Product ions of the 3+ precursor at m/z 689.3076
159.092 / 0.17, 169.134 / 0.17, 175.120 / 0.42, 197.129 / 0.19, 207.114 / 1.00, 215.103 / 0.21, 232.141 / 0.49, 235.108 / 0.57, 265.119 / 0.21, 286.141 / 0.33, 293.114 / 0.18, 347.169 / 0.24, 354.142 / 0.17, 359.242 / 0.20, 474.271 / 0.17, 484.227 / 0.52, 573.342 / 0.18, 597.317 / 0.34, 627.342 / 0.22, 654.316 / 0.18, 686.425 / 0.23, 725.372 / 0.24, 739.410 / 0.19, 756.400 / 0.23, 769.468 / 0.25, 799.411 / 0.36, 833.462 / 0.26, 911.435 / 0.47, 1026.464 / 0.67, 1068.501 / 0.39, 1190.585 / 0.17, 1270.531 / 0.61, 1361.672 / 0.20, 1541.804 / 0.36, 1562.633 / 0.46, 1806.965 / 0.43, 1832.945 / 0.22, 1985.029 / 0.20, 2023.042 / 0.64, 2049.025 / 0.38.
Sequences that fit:
* SFLGVYEDEN[+0.9840]GEQIHDGR - firm, 99%
Theoretical neutral mass: 2064.9025 Da
Intensity explained: 49%
Precursor neutral mass: 2064.901 Da
Assignments: a2+ at 207.11 | y9+ at 1026.46 | y11+ at 1270.53 | b2+ at 235.11 | y4+ at 484.23 | y2+ at 232.14 | y8+ at 911.44 | y13+ at 1562.63 | y1+ at 175.12 | y5+ at 597.32 | y3+ at 347.17 | y6+ at 725.37 | YE-CO internal at 265.12 | YE internal at 293.11

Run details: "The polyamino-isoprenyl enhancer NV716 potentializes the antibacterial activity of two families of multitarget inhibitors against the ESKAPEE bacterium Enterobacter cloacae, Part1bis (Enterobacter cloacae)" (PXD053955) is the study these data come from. The specimen is from Enterobacter cloacae. Conditions of this sample: strain: ATCC 23355; material: cell lysate; extract: streptavidin enrichment of click-labelled proteins. Proteins were cut into peptides with trypsin. Instrument of acquisition: Q Exactive Plus. The peak lists were processed by MaxQuant, which moves fragments of known charge to their 1+ m/z.